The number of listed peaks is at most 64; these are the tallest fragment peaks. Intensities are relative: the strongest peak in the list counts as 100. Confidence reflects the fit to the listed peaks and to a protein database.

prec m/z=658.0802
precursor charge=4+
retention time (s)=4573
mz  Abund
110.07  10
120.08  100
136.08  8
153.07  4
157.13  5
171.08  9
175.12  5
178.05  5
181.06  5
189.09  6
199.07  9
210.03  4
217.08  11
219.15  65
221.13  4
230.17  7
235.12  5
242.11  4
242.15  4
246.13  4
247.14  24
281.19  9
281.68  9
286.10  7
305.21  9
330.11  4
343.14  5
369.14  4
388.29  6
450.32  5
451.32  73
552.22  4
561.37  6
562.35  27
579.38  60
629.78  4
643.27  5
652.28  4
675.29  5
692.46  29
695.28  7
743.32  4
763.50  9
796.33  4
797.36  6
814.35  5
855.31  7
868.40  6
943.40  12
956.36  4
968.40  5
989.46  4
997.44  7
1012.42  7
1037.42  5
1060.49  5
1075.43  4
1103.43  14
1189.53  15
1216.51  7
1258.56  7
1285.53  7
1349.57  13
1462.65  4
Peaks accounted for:
451.32 y(1) +K[TMTpro]
579.38 y(2) +Q
692.46 y(3) +L
763.50 y(4) +A
247.14 b(2) +FV
989.46 b(8)
1060.49 b(9) +A
1189.53 b(10) +E
1349.57 b(11) +C[Carbamidomethyl]
675.29 b(11)++
1462.65 b(12) +L
561.37 y(2)-H2O
562.35 y(2)-NH3
281.68 y(2)-NH3++
219.15 a(2)
171.08 int. ST-H2O
189.09 int. ST
199.07 int. SE-H2O
217.08 int. SE
235.12 int. PH
242.15 int. LQ
695.28 int. PHMEAE
110.07 immonium H
120.08 immonium F
305.21 intact tag
Best match: FVFTPHMEAEC[Carbamidomethyl]LSESTALQK[TMTpro] (prob. 99%)
PTMs: carbamidomethylation on C11 and a TMTpro tag on K20
Molecular formula: C110[13C]7H182N26[15N]2O36S2
Precursor mass error: +1.1 ppm
Share of listed intensity explained: 70%
Backbone bonds with an ion: 10 of 19
From protein: Fatty acid synthase (Fasn, P19096)
Protein positions: 1118-1137
Residues whose order the peaks leave open: F1-V2, F3-E8, S13-T16

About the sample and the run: Species listed for the study: Acyrthosiphon pisum and Mus musculus. Sample conditions: material: tissue membrane protein fraction (pooled TMT mix of six tissues); tmt channels: kidney, heart, brain, liver, brown adipose tissue, white adipose tissue (2 replicates each), tissue mixture; extract: SDC-ACE enriched de-palmitoylated peptides; method: TMTpro labelling, high pH RP fractionation, Orbitrap Exploris 480, HCD; fraction: high pH fraction 04. Proteolysis was carried out with trypsin. Fragmentation: HCD.